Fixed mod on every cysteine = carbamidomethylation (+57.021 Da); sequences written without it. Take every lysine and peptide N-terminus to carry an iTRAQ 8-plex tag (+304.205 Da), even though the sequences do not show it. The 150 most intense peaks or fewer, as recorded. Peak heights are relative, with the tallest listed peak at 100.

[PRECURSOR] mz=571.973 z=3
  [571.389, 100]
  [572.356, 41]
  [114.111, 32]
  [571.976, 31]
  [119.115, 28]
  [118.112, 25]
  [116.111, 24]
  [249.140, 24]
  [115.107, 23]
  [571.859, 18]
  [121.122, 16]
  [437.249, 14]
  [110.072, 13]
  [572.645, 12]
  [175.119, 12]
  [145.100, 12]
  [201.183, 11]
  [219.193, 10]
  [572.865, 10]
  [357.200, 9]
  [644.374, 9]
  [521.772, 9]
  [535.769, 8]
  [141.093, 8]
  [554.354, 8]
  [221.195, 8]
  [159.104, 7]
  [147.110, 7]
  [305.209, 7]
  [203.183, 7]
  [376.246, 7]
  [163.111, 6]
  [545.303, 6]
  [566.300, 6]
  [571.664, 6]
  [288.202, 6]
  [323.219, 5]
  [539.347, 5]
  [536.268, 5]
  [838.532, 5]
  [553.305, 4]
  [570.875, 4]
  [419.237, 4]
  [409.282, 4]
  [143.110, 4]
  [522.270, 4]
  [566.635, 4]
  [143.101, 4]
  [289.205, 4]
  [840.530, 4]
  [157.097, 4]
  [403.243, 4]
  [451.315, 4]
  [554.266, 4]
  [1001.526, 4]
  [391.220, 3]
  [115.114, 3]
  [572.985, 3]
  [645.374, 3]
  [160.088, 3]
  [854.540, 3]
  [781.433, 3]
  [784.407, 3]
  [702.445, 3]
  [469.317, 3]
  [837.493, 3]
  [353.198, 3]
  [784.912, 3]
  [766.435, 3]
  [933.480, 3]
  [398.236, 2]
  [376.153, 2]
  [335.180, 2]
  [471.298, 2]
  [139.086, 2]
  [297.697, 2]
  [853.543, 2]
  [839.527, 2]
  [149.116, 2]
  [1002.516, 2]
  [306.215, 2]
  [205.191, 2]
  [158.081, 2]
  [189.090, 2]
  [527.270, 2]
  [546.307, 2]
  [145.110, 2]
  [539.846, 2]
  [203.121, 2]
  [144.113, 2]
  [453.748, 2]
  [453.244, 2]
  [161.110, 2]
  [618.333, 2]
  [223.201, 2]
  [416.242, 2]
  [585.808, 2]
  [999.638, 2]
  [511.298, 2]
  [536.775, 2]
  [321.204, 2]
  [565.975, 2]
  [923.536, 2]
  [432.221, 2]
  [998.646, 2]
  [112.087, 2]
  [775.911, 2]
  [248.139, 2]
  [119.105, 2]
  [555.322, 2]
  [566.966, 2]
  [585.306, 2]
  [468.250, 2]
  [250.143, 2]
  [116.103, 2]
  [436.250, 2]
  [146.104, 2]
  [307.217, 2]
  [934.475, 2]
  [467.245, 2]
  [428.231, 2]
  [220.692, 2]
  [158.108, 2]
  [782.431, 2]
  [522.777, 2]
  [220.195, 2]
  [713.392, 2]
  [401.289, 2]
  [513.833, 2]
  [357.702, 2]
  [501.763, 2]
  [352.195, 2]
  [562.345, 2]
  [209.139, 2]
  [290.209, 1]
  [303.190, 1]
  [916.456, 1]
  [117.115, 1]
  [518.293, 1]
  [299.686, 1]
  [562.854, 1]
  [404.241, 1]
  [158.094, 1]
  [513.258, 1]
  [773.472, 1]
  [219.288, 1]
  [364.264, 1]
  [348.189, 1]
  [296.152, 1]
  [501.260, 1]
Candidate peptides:
#1 RHDGYHVIQER: 99%
Mods: only the fixed ones
Share of listed intensity explained: 36%
Backbone bonds with an ion: 7 of 10
Source protein: 2Fe-2S ferredoxin-type domain-containing protein (C7M84_017826, A0A3R7P924)
Protein positions: 123-133
Specificity: one end was not made by the enzyme
Order not shown by the fragments: R1-H2, G4-Y5, Q9-E10
Marked peaks: 175.12 is y1 | 432.22 is y3 | 545.30 is y4 | 644.37 is y5 | 781.43 is y6 | 391.22 is y6(2+) | 1001.53 is y8 | 501.26 is y8(2+) | 299.69 is b2(2+) | 713.39 is b3 | 357.20 is b3(2+) | 933.48 is b5 | 467.25 is b5(2+) | 535.77 is b6(2+) | 585.31 is b7(2+) | 158.09 is y1-17 | 916.46 is b5-17 | 527.27 is b6-17(2+) | 565.98 is precursor-18(3+) | 566.30 is precursor-17(3+) | 571.98 is precursor(3+) | 110.07 is Imm-H | 112.09 is Imm-R-17 | 114.11 is reporter | 115.11 is reporter | 115.11 is reporter | 116.10 is reporter | 116.11 is reporter | 117.12 is reporter | 118.11 is reporter | 119.11 is reporter | 119.12 is reporter | 121.12 is reporter | 357.70 is b3(2+) iso1 | 501.76 is y8(2+) iso1 | 536.27 is b6(2+) iso1 | 536.78 is b6(2+) iso2 | 546.31 is y4 iso1 | 566.64 is precursor-17(3+) iso1 | 566.97 is precursor-17(3+) iso2 | 585.81 is b7(2+) iso1 | 645.37 is y5 iso1 | 782.43 is y6 iso1

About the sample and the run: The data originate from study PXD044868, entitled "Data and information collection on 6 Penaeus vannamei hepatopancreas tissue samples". Species: Penaeus vannamei. The sample: material: hepatopancreas; treatment: white spot syndrome virus infection; time: 12 h post infection. The protease here was trypsin. Recorded on Q Exactive HF.